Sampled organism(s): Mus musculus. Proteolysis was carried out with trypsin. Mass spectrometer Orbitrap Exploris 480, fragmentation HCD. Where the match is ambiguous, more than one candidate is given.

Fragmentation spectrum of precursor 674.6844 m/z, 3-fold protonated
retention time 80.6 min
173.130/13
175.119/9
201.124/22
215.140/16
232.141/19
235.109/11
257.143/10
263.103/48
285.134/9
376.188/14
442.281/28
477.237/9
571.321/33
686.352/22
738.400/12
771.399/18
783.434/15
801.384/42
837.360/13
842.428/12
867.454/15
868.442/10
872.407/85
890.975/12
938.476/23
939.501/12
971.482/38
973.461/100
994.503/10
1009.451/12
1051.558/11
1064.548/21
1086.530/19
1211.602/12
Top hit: GRVSELEAELAEQQHLGR
Estimated probability: 90%
Modifications: none
Formula: C84H140N28O30
Precursor error: +1.2 ppm
Matched intensity: 22%
Backbone bonds with an ion: 8 of 17
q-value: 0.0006
Protein match: Huntingtin-interacting protein 1 (Hip1, Q8VD75)
Neutral mass: 2021.031 Da
What each peak is: 971.482: b9; 938.476: y8; 232.141: y2; 771.399: b7; 867.454: y7; 842.428: b8; 738.400: y6; 1051.558: y9; 175.119: y1; 477.237: b9-H2O++